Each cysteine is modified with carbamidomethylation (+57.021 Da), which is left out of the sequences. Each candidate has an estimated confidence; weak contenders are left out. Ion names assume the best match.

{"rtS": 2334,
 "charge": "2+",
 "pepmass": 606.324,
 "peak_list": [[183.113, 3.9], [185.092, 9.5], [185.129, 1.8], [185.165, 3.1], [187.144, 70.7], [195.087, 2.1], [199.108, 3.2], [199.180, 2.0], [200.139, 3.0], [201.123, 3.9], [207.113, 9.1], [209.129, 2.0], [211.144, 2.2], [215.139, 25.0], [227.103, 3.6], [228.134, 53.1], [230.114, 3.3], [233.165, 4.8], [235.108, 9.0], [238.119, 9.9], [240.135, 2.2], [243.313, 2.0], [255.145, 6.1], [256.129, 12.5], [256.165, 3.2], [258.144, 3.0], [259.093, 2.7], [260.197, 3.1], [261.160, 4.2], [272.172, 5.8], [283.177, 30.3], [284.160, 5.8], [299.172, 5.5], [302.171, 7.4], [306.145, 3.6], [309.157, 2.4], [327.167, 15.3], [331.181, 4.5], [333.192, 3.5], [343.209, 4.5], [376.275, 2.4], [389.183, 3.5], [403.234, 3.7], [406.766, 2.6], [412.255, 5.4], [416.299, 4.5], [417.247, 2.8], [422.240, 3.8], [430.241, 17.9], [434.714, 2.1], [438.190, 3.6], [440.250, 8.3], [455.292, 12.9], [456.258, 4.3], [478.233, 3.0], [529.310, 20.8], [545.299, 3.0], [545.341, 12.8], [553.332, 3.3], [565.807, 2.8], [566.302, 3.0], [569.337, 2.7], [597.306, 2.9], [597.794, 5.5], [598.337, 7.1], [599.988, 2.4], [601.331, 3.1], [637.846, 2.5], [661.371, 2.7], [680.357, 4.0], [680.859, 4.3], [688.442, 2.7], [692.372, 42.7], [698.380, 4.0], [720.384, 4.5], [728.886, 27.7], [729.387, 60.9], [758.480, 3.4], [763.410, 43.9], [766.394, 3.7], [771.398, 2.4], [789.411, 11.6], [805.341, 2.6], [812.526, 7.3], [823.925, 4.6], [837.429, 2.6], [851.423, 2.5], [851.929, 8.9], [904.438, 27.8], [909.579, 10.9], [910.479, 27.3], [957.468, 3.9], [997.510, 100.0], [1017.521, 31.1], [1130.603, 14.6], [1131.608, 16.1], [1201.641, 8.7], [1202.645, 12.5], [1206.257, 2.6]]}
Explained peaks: 272.172: y2+, 343.209: y3+, 430.241: y4+, 529.310: y5+, 692.372: y6+, 763.410: y7+, 910.479: y8+, 997.510: y9+, 215.139: b2+, 302.171: b3+, 255.145: y2-NH3+, 284.160: b3-H2O+, 851.423: b8-H2O+, 187.144: a2+, 238.119: internal SAP-H2O, 240.135: internal VSA-H2O, 256.129: internal SAP, 258.144: internal VSA, 306.145: internal SFA
Sequence: TLSFAYVSAPR 99%
Theoretical neutral mass: 1210.6346 Da; Protein match: Probable endonuclease LCL3 (CTHT_0013430, G0S1F7); Protein positions: 31-41; Organism: Chaetomium thermophilum; Order not fixed by the main ion series: T1-L2, P10-R11

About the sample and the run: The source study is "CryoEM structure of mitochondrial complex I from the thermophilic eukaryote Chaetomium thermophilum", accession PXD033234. Species sampled: Thermochaetoides thermophila. Recorded for this sample: material: purified mitochondrial complex I. The sample was digested using trypsin. MS instrument: Orbitrap Fusion Lumos | fragmentation: HCD.